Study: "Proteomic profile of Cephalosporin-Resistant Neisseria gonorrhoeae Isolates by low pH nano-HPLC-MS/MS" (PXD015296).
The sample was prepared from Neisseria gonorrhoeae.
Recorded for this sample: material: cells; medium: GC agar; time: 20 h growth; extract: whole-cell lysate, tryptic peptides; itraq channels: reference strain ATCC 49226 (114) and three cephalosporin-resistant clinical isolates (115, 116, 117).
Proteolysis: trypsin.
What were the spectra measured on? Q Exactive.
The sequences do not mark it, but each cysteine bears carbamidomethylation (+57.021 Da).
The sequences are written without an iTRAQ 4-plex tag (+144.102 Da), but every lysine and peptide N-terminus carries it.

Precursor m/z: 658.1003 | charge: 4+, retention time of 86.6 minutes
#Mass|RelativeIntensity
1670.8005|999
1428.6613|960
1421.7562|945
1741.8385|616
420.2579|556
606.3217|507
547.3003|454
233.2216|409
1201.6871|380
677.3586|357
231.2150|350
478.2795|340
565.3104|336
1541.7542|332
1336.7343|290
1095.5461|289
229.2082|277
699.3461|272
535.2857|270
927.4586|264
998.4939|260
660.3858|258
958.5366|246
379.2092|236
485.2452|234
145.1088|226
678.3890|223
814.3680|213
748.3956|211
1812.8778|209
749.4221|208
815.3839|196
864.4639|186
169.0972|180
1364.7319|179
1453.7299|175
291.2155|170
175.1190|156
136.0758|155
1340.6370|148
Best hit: ISPDKEVSGYGIPAIDVN[Deamidated]FYR (95%)
Mods: deamidation on N18
Chemical formula: C115[13C]6H185N27[15N]2O36
Explained intensity: 28%
Bonds covered: 10 of 20
Neutral mass: 2628.372 Da
Residues whose order the peaks leave open: I1-E6, V7-Y10, V17-N18, F19-Y20
Explained peaks:
ion	m/z
y1	175.1190
y3	485.2452
y5	699.3461
y6	814.3680
y7	927.4586
y8	998.4939
y9	1095.5461
b6	958.5366
b10	1364.7319
b11	1421.7562
a10	1336.7343
imm. Y	136.0758
cleaved tag	145.1088